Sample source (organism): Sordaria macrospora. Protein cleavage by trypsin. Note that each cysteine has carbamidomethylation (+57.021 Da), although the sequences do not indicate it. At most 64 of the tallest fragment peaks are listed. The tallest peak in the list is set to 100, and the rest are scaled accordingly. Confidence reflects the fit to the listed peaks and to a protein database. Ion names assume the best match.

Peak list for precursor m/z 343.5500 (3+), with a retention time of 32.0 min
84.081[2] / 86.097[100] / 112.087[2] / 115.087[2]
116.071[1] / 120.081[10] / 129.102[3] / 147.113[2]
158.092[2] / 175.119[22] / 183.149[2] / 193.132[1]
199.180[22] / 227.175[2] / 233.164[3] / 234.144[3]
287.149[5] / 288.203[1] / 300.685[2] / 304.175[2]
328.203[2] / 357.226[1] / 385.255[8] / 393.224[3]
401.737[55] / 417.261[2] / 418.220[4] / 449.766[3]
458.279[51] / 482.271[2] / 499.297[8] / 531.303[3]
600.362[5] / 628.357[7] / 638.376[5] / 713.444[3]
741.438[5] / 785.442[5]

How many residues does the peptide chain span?
The peptide has 8 residues.

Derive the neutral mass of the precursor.
Multiplying (m/z − 1.00728) by 3 gives a neutral mass of 1027.628 Da.

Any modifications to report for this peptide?
The answer is no.

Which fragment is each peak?
175.119 -> y1, 288.203 -> y2, 385.255 -> y3, 193.132 -> y3^2+, 499.297 -> y4, 328.203 -> y5^2+, 401.737 -> y6^2+, 458.279 -> y7^2+, 227.175 -> b2, 741.438 -> b6, 158.092 -> y1-NH3, 482.271 -> y4-NH3, 638.376 -> y5-NH3, 785.442 -> y6-NH3, 393.224 -> y6-NH3^2+, 449.766 -> y7-NH3^2+, 199.180 -> a2, 713.444 -> a6, 304.175 -> internal-FR, 417.261 -> internal-IFR, 418.220 -> internal-FRN, 531.303 -> internal-IFRN, 86.097 -> immonium L/I, 112.087 -> immonium R-NH3, 120.081 -> immonium F

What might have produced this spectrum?
IIFRNPIR - secure, 99%

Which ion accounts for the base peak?
m/z 86.097 is identified as immonium L/I, representing the immonium ion of leucine or isoleucine.

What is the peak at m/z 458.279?
The ion y7^2+ gives the peak at m/z 458.279; it corresponds to the last 7 residues (IFRNPIR), charge 2+.